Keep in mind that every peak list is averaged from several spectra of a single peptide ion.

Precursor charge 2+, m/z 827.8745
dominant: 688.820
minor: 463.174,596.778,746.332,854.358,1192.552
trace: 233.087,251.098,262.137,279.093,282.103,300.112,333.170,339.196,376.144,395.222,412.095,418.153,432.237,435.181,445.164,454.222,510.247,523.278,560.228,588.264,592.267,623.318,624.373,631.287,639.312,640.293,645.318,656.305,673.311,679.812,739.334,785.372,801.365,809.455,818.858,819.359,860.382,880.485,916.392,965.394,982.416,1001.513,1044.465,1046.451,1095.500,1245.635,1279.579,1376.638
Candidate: YDPSPLQDFC(+57.02)VADK
Confidence: firm
Mods: carbamidomethylation on C10 | Theoretical neutral mass: 1653.7345 Da | Cleavages seen: 12 of 13 | Order taken from the database: D13-K14
Assignments:
251.10,a2
262.14,y2
279.09,b2
282.10,int. DPS-H2O
300.11,int. DPS
333.17,y3
339.20,int. PLQ
376.14,b3
395.22,int. PSPL
432.24,y4
435.18,a4
445.16,b4-H2O
454.22,int. PLQD
463.17,b4
523.28,int. PSPLQ
560.23,b5
588.26,y10-NH3++
592.27,y5
596.78,y10++
631.29,y11-H2O++
640.29,y11++
645.32,a6
673.31,b6
679.81,y12-H2O++
688.82,y12++
739.33,y6
746.33,y13++
801.37,b7
818.86,prec-H2O++
819.36,prec-H2O++ iso1
854.36,y7
916.39,b8
965.39,y8-NH3
982.42,y8
1095.50,y9
1192.55,y10
1279.58,y11
1376.64,y12

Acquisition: The sample material stems from Zea mays. Fragmentation type: CID.